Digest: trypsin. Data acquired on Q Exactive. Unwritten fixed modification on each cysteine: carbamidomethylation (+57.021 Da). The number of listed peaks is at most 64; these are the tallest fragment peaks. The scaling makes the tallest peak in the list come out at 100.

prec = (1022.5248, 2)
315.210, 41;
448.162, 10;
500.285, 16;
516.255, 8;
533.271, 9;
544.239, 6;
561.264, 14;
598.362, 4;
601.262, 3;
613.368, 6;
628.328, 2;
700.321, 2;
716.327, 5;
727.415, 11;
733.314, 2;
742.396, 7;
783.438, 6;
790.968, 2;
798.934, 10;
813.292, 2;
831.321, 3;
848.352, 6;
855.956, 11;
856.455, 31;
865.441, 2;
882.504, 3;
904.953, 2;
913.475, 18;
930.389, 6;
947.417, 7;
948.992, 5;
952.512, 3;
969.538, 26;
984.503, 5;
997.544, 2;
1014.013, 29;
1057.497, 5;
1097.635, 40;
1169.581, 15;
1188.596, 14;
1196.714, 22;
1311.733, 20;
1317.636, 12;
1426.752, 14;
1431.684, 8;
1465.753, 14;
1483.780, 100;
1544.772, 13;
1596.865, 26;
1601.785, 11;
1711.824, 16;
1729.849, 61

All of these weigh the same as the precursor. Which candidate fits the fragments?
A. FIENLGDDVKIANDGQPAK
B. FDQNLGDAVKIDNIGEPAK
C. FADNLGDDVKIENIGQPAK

C
Ion types: b and y; matched: 7 for A, 3 for B and 26 for C.

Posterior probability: 99%
What each peak is: 500.285: y5+ | 533.271: a5+ | 544.239: b5-NH3+ | 561.264: b5+ | 601.262: b6-NH3+ | 613.368: y6+ | 727.415: y7+ | 733.314: b7+ | 742.396: y14++ | 798.934: y15++ | 831.321: b8-NH3+ | 848.352: b8+ | 855.956: y16++ | 856.455: y8+ | 904.953: b17-H2O++ | 913.475: y17++ | 930.389: b9-NH3+ | 947.417: b9+ | 948.992: y18++ | 952.512: y9-NH3+ | 969.538: y9+ | 1014.013: prec-NH3++ | 1057.497: b10-H2O+ | 1097.635: y10+ | 1188.596: b11+ | 1196.714: y11+ | 1311.733: y12+ | 1317.636: b12+ | 1426.752: y13+ | 1431.684: b13+ | 1465.753: y14-H2O+ | 1483.780: y14+ | 1544.772: b14+ | 1596.865: y15+ | 1601.785: b15+ | 1711.824: b16-H2O+ | 1729.849: b16+